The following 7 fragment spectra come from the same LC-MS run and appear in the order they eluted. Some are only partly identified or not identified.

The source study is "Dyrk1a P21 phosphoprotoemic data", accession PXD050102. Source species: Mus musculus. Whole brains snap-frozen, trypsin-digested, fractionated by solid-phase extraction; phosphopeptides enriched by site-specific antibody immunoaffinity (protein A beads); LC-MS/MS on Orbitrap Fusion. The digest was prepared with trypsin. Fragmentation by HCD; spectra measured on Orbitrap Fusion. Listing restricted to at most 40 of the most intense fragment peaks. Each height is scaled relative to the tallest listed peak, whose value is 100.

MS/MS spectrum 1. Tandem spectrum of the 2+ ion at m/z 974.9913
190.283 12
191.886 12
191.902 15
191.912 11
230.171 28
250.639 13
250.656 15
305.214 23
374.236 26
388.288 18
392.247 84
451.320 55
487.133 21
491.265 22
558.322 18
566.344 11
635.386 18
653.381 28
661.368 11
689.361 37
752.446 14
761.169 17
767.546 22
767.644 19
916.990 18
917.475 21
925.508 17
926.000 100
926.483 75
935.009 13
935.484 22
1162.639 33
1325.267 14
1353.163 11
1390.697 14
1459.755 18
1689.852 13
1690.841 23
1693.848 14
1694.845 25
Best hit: (tmtpro)-SPS(ph)MPGQQVSDK(tmtpro) (confidence 0.95)
Peaks accounted for: cleaved tag 305.214 | b1 392.247 | y1 451.320 | b3-H3PO4 558.322 | y2 566.344 | y3 653.381 | b4-H3PO4 689.361 | y4 752.446 | prec-H3PO4^2+ 926.000 | y8 1162.639 | y11-H3PO4 1459.755

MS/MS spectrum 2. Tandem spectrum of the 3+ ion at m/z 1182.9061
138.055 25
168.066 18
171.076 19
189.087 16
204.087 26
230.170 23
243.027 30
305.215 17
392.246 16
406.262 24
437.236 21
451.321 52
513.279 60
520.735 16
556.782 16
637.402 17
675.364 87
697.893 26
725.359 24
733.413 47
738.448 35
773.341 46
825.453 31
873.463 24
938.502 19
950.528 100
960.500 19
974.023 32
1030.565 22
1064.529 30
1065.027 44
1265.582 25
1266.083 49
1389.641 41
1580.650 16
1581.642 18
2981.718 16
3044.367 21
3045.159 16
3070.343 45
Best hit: (tmtpro)-TPSK(tmtpro)DQEAPSPEALPSPGQES(ph)PDGPSPR (confidence 0.80); else (tmtpro)-TPSK(tmtpro)DQEAPSPEALPS(ph)PGQESPDGPSPR (confidence 0.10)
Too few site-determining ions to place the modification firmly.
Peaks accounted for for the leading candidate: cleaved tag 305.215 | b1 406.262 | y5 513.279 | b7^2+ 697.893 | y7 725.359 | b8^2+ 733.413 | b10^2+ 825.453 | b12^2+ 938.502 | b13^2+ 974.023 | b14^2+ 1030.565 | y14-H3PO4 1389.641

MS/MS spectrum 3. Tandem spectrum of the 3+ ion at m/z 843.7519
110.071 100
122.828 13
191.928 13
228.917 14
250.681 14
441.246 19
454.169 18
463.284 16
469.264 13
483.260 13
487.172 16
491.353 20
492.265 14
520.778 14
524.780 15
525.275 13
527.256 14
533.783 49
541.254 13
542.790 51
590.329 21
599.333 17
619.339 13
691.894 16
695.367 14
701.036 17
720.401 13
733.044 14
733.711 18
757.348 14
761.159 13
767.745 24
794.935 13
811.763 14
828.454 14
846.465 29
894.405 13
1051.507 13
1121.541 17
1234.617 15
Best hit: (tmtpro)-SASS(ph)LNHTILAGVHSNDHSVV (confidence 0.65); else (tmtpro)-SAS(ph)SLNHTILAGVHSNDHSVV (confidence 0.30); else (tmtpro)-S(ph)ASSLNHTILAGVHSNDHSVV (confidence 0.05)
Too few site-determining ions to place the modification firmly.
Peaks accounted for for the leading candidate: imm H 110.071 | y4 441.246 | internal HSND 454.169 | b2 463.284 | b7-H3PO4^2+ 492.265 | b7^2+ 541.254 | b8-H3PO4^2+ 542.790 | b9-H3PO4^2+ 599.333 | b4-H3PO4 619.339 | y7 757.348 | b6-H3PO4 846.465 | y8 894.405 | y11 1121.541 | y12 1234.617

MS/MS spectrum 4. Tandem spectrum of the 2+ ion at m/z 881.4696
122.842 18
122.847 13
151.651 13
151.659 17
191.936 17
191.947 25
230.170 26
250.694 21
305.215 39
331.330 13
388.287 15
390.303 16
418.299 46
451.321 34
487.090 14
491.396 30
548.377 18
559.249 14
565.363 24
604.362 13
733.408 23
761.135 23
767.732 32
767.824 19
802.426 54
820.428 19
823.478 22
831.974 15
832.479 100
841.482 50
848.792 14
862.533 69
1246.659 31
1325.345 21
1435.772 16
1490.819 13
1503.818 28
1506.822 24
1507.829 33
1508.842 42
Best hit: (tmtpro)-LGEES(ph)PSLNK(tmtpro) (confidence 0.99)
Peaks accounted for: cleaved tag 305.215 | a1 390.303 | b1 418.299 | y1 451.321 | y2 565.363 | b3 604.362 | b4 733.408 | b5-H3PO4 802.426 | prec-H3PO4^2+ 832.479 | y5 862.533 | y9-H3PO4 1246.659

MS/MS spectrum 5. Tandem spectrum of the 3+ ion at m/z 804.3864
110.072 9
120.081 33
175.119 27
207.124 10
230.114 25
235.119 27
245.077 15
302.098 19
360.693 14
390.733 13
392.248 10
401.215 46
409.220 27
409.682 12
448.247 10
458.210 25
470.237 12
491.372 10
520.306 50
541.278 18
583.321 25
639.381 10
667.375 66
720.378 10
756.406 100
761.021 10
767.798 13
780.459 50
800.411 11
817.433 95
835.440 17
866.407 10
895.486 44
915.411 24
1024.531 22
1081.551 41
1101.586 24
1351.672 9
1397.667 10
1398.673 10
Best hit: (tmtpro)-SQFLDEGMGGAVPHLS(ph)PER (confidence 0.99)
Peaks accounted for: imm H 110.072 | imm F 120.081 | y1 175.119 | internal PH-CO 207.124 | internal PH 235.119 | internal DE 245.077 | internal DEG 302.098 | y6-H3PO4^2+ 360.693 | b1 392.248 | y3 401.215 | y7-H3PO4^2+ 409.220 | y6^2+ 409.682 | y7^2+ 458.210 | y4-H3PO4 470.237 | b2 520.306 | y5-H3PO4 583.321 | a3 639.381 | b3 667.375 | y6-H3PO4 720.378 | b4 780.459 | y7-H3PO4 817.433 | b5 895.486 | y7 915.411 | b6 1024.531 | b7 1081.551 | y11-H3PO4 1101.586 | b11 1397.667 | b11 isotope 1398.673

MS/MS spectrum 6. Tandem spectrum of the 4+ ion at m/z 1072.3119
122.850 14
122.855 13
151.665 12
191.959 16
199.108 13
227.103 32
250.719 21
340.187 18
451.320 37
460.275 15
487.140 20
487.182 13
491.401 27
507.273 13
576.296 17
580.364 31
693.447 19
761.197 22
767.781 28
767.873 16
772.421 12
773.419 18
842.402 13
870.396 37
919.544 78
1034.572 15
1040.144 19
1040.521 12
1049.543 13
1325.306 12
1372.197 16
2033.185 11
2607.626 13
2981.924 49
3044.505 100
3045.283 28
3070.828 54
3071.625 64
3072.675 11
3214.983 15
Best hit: (tmtpro)-SDS(ph)PVPTAPTSSGPK(tmtpro)PSTTSVAPELATDPELEK(tmtpro) (confidence 0.90)
Peaks accounted for: internal PEL 340.187 | y1 451.320 | y5^2+ 460.275 | b2 507.273 | b3-H3PO4 576.296 | y2 580.364 | y3 693.447 | b5-H3PO4 772.421 | y11^2+ 773.419 | a5 842.402 | b5 870.396 | y5 919.544 | y6 1034.572 | b15^2+ 1049.543

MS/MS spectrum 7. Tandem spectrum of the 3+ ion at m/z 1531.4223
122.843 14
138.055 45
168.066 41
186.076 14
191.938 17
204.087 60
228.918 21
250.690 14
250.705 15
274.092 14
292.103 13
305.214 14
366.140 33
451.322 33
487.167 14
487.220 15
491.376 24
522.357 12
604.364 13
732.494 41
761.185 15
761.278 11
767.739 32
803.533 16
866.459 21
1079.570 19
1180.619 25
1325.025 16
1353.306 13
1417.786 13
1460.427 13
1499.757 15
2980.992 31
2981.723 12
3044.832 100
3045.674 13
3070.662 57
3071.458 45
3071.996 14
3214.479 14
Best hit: (tmtpro)-VAEFNNVT(ph)PLSEEEVTSVK(tmtpro)DMS(ph)PSAETEAPLAK(tmtpro) (confidence 0.35); else (tmtpro)-VAEFNNVT(ph)PLSEEEVTS(ph)VK(tmtpro)DMSPSAETEAPLAK(tmtpro) (confidence 0.05); else (tmtpro)-VAEFNNVT(ph)PLS(ph)EEEVTSVK(tmtpro)DMSPSAETEAPLAK(tmtpro) (confidence 0.05)
Too few site-determining ions to place the modification firmly.
Peaks accounted for for the leading candidate: cleaved tag 305.214 | y1 451.322 | y2 522.357 | b3 604.364 | y4 732.494 | y5 803.533 | y11 1417.786